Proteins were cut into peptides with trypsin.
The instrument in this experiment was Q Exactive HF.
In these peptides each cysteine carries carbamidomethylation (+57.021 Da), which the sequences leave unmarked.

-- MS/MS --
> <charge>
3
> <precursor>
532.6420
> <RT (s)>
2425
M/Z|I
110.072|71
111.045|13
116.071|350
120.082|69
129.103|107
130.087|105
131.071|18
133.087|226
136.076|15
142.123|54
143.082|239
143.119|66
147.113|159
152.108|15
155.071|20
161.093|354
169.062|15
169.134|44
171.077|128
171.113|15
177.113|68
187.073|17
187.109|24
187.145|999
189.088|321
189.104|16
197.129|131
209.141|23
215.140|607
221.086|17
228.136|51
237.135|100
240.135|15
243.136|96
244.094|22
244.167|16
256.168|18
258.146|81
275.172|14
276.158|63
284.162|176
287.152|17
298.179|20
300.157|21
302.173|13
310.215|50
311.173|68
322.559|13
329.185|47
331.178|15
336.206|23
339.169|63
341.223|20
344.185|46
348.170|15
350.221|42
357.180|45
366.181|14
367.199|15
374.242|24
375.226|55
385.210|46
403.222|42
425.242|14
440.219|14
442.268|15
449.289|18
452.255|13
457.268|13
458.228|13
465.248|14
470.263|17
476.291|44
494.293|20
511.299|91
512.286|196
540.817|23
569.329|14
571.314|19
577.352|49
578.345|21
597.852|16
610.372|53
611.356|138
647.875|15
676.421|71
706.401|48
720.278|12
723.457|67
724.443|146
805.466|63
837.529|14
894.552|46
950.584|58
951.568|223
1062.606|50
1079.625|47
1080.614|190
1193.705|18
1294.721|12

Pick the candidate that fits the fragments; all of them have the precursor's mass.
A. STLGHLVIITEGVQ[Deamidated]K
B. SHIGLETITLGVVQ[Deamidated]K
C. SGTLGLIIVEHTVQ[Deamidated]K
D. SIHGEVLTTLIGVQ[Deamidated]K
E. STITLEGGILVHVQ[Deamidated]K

Option E: STITLEGGILVHVQ[Deamidated]K. Matched b and y ions stand at 9 for A, 4 for B, 4 for C, 4 for D and 17 for E.

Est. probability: 98%
Peak identities:
imm(H) 110.072
y1-18 129.103
y1-17 130.087
y1 147.113
a2 161.093
b2-18 171.077
b2 189.088
internal GGI 228.136
internal EGG 244.094
y2-18 258.146
y2 276.158
b3-18 284.162
internal LEG 300.157
b3 302.173
internal VHV 336.206
internal GGIL 341.223
internal TLE 344.185
internal LVH 350.221
internal LEGG 357.180
internal HVQ[Deamidated] 366.181
y3 375.226
b4-18 385.210
b4 403.222
internal LVHV 449.289
internal ITLE 457.268
internal VHVQ[Deamidated] 465.248
y9^2 476.291
y4 512.286
y10^2 540.817
y5 611.356
y12^2 647.875
y6 724.443
y7 837.529
y8 894.552
y9 951.568
y10-18 1062.606
y10 1080.614
y11 1193.705